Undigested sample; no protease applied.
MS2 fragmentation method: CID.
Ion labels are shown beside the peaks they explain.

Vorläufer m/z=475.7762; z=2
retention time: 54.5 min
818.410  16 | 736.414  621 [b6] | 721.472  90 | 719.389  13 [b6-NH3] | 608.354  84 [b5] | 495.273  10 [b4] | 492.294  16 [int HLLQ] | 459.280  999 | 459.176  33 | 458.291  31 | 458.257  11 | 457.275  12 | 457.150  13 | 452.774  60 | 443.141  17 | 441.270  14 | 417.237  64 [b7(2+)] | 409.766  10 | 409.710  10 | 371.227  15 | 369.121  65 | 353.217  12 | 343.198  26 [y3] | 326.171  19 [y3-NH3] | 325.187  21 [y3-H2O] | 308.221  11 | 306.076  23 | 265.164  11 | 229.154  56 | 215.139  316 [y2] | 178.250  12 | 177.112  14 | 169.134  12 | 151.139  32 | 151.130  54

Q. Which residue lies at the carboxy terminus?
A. V (valine).

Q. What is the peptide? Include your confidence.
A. FPHLLQPV (secure)

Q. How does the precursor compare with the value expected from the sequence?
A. A theoretical m/z of 475.7765 puts the error at -0.7 ppm.

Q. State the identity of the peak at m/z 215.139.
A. Ion: y2. m/z: 215.139. Corresponds to the last 2 residues (PV), charge 1+.

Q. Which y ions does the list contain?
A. y2 and y3.